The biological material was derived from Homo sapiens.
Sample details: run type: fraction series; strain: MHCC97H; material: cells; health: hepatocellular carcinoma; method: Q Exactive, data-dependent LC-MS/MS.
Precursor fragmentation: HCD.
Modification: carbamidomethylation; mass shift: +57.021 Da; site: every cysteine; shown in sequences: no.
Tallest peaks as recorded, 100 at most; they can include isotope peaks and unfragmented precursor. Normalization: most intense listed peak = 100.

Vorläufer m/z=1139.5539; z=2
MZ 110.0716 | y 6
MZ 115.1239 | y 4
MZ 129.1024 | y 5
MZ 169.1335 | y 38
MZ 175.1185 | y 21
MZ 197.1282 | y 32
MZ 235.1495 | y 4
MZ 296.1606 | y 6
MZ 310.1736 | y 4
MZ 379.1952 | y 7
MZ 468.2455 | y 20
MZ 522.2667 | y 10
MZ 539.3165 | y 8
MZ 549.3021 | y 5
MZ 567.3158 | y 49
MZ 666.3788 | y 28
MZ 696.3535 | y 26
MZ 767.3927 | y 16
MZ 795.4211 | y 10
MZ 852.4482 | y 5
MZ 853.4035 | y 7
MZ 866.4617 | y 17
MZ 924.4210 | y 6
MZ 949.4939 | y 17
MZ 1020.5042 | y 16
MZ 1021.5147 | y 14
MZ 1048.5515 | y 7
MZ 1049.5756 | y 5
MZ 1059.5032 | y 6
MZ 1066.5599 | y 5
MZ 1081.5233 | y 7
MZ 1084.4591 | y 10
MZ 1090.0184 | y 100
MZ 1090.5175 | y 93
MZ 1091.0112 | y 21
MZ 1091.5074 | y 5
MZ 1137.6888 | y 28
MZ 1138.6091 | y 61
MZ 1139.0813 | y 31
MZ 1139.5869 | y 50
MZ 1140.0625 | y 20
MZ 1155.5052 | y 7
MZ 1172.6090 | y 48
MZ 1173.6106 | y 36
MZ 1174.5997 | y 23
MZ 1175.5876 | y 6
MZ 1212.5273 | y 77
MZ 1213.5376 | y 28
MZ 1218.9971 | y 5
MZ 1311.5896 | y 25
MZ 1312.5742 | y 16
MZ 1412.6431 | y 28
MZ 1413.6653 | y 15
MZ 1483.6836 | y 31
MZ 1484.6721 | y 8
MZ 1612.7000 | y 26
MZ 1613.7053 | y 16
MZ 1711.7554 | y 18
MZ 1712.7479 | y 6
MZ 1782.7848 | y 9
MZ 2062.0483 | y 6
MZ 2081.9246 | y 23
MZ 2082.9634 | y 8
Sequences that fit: {"VPPTTAVEATVGACASSSTQSTR": 0.99}
Modified residues: only the fixed ones; Calculated mass: 2277.0907 Da; Precursor error: +1.1 ppm; Explained intensity: 60%
Fragment assignments: 169.1335 (a2+) | 175.1185 (y1+) | 197.1282 (b2+) | 296.1606 (int(PPT)) | 468.2455 (int(PPTTA)) | 539.3165 (a6+) | 549.3021 (b6-H2O+) | 567.3158 (b6+) | 666.3788 (b7+) | 795.4211 (b8+) | 853.4035 (y8+) | 866.4617 (b9+) | 924.4210 (y9+) | 949.4939 (b10-H2O+) | 1048.5515 (b11-H2O+) | 1066.5599 (b11+) | 1081.5233 (y22-NH3++) | 1084.4591 (y10+) | 1090.0184 (y22++) | 1090.5175 (y22++ isotope) | 1091.0112 (y22++ 2nd isotope) | 1091.5074 (y22++ 3rd isotope) | 1155.5052 (y11+) | 1212.5273 (y12+) | 1213.5376 (y12+ isotope) | 1311.5896 (y13+) | 1412.6431 (y14+) | 1483.6836 (y15+) | 1612.7000 (y16+) | 1613.7053 (y16+ isotope) | 1711.7554 (y17+) | 1712.7479 (y17+ isotope)